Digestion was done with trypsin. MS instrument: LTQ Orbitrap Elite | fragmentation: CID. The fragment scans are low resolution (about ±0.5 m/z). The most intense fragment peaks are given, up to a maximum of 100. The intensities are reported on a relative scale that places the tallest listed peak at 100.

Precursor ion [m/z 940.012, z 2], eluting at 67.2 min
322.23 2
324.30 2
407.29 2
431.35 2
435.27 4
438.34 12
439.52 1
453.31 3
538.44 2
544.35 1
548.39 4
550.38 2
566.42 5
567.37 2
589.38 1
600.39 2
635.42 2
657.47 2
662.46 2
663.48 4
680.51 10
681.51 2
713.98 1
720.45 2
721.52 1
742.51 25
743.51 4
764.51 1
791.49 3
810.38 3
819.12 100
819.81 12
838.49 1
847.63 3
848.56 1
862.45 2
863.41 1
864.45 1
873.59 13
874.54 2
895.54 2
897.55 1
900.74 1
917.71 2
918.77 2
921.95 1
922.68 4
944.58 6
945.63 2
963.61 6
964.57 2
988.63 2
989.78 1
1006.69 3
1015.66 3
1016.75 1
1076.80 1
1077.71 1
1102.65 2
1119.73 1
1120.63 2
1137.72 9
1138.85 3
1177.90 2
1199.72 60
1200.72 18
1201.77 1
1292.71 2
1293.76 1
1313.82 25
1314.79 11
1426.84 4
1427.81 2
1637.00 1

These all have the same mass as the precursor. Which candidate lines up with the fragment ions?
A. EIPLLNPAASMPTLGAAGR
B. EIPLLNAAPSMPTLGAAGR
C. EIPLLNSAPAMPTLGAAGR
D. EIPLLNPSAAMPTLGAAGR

D

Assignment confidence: 99%
Peaks accounted for: [(431.35, "y5"), (435.27, "b4-H2O"), (453.31, "b4"), (548.39, "b5-H2O"), (566.42, "b5"), (567.37, "b5 M+1"), (662.46, "b6-H2O"), (663.48, "b6-NH3"), (680.51, "b6"), (681.51, "b6 M+1"), (742.51, "y8"), (743.51, "y8 M+1"), (819.12, "y17^2+"), (847.63, "b8-NH3"), (848.56, "b8-NH3 M+1"), (873.59, "y9"), (874.54, "y9 M+1"), (944.58, "y10"), (945.63, "y10 M+1"), (1006.69, "b10"), (1015.66, "y11"), (1016.75, "y11 M+1"), (1102.65, "y12"), (1137.72, "b11"), (1138.85, "b11 M+1"), (1199.72, "y13"), (1200.72, "y13 M+1"), (1313.82, "y14"), (1314.79, "y14 M+1"), (1426.84, "y15"), (1427.81, "y15 M+1")]